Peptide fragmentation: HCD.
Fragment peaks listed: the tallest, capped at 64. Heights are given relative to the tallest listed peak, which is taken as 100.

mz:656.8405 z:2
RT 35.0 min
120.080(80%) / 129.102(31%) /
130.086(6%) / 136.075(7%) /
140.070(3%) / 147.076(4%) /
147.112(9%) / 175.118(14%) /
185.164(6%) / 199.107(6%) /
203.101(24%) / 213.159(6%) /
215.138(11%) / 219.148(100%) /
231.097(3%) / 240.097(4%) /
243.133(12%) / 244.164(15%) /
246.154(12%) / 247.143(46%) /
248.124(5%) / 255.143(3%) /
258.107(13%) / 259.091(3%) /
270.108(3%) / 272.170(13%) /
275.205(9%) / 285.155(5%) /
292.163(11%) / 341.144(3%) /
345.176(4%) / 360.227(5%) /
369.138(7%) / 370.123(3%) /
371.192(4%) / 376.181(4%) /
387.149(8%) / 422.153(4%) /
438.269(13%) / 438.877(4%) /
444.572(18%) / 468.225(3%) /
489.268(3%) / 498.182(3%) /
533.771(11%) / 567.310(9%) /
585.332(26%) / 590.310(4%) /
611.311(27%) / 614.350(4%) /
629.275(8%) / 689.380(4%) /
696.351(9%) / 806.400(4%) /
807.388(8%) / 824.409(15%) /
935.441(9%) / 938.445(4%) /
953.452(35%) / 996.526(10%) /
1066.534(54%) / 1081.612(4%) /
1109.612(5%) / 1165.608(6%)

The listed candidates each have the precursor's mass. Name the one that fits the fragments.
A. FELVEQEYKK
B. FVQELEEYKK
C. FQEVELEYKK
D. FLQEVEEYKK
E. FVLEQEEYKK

E fits best. Looking at matched b and y ions, we get 7 for A, 9 for B, 5 for C, 6 for D and 13 for E.

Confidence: almost certain, 99%
Peaks accounted for: 120.080 -> F immonium | 129.102 -> y1-H2O | 130.086 -> y1-NH3 | 136.075 -> Y immonium | 147.112 -> y1 | 185.164 -> internal VL-CO | 213.159 -> internal VL | 215.138 -> internal LE-CO | 219.148 -> a2 | 231.097 -> internal EE-CO | 240.097 -> internal EQ-H2O | 243.133 -> internal LE | 247.143 -> b2 | 258.107 -> internal EQ | 259.091 -> internal EE | 275.205 -> y2 | 292.163 -> internal YK | 360.227 -> b3 | 369.138 -> internal EQE-H2O | 371.192 -> internal LEQ | 387.149 -> internal EQE | 422.153 -> internal EEY | 438.269 -> y3 | 468.225 -> y7-H2O++ | 489.268 -> b4 | 533.771 -> y8++ | 567.310 -> y4 | 696.351 -> y5 | 806.400 -> y6-H2O | 807.388 -> y6-NH3 | 824.409 -> y6 | 935.441 -> y7-H2O | 953.452 -> y7 | 1066.534 -> y8 | 1165.608 -> y9